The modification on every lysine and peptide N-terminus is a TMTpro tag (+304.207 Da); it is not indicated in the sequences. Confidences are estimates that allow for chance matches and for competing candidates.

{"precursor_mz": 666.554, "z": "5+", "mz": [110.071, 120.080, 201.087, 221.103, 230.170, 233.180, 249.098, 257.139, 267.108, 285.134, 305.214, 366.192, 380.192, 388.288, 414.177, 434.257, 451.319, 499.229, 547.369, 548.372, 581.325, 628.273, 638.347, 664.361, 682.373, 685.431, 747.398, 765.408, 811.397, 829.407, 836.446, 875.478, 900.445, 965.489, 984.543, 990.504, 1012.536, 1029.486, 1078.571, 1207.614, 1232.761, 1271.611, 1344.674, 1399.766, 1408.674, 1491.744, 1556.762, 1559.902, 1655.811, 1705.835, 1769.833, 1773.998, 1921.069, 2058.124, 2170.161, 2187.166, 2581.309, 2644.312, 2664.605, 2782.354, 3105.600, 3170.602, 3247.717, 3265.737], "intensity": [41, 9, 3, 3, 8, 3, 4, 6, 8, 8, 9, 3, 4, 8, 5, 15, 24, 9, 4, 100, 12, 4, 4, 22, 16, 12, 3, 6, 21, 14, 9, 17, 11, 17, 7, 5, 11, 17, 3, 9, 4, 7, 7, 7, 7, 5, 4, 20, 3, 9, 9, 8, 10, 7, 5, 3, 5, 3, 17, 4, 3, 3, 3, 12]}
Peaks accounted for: 451.319 is y1 +K, 548.372 is y2 +P, 685.431 is y3 +H, 1232.761 is y5 +KD, 1559.902 is y8 +PTE, 1773.998 is y10 +VD, 1921.069 is y11 +F, 2058.124 is y12 +H, 2187.166 is y13 +E, 434.257 is b1 +E, 581.325 is b2 +F, 682.373 is b3 +T, 829.407 is b4 +M[Oxidation], 900.445 is b5 +A, 1029.486 is b6 +E, 1271.611 is b8 +IE, 1408.674 is b9 +H, 1769.833 is b12 +FVD, 2644.312 is b17, 664.361 is b3-H2O, 765.408 is b4-CH4SO, 811.397 is b4-H2O, 836.446 is b5-CH4SO, 965.489 is b6-CH4SO, 1078.571 is b7-CH4SO, 1207.614 is b8-CH4SO, 1344.674 is b9-CH4SO, 1491.744 is b10-CH4SO, 1705.835 is b12-CH4SO, 201.087 is int AE, 249.098 is int EH-H2O, 257.139 is int HF-CO, 267.108 is int EH, 285.134 is int HF, 380.192 is int IEH, 414.177 is int EHF, 499.229 is int HFVD, 875.478 is int PTEKD, 1012.536 is int PTEKDH, 110.071 is immonium H, 120.080 is immonium F, 305.214 is cleaved tag
Possible identities:
#1 EFTM[Oxidation]AEIEHFVDPTEKDHPK [0.99]
Modifications: oxidation on M4 | Molecular formula: C131[13C]21H233N29[15N]6O45S | Matched intensity: 82% | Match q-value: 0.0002 | Protein match: Glycine--tRNA ligase (Gars1, Q9CZD3) | Organism: Mus musculus | Observed mass: 3327.734 Da | Residues the ladder does not order: V11-D12, P13-E15, K16-D17

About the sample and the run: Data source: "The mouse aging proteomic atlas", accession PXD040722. Derived from Mus musculus. Experimental condition: strain: C57BL/6J; genotype: wild type; mixed in run: ages 6, 15, 24 and 30 months. Proteolysis was carried out with trypsin. The mass spectrometer used for acquisition was Orbitrap Fusion Lumos.